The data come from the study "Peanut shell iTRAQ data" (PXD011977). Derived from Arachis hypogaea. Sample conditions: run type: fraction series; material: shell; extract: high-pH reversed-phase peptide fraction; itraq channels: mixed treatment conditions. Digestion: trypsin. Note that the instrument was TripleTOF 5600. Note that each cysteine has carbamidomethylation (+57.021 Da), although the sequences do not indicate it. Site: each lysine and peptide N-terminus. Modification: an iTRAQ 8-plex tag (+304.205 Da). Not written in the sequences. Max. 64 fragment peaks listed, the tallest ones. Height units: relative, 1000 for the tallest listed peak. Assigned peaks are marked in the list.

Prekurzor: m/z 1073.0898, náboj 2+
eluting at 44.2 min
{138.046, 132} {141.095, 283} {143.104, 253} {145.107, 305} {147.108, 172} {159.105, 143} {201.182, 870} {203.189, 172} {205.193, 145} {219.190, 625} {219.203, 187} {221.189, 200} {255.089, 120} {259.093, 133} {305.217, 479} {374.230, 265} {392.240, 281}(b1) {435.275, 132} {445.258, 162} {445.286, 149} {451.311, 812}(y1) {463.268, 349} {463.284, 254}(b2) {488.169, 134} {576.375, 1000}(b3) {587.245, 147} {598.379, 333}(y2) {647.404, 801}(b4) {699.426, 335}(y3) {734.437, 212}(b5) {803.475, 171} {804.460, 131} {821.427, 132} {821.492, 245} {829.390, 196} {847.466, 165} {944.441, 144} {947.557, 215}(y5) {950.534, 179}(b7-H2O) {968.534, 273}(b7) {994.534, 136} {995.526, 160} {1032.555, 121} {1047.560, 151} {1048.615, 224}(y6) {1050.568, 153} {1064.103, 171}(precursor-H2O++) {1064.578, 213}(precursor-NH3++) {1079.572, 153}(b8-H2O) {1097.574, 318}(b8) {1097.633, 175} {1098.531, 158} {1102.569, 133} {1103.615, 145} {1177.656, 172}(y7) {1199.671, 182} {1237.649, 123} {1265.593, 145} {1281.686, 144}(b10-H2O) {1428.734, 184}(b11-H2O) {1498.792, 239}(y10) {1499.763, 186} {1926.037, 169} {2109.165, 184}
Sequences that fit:
- SALASSFETTFTFK, 99%
Formula: C85[13C]14H153N21[15N]2O29 | Precursor mass error: +1.7 ppm | Share of listed intensity explained: 42%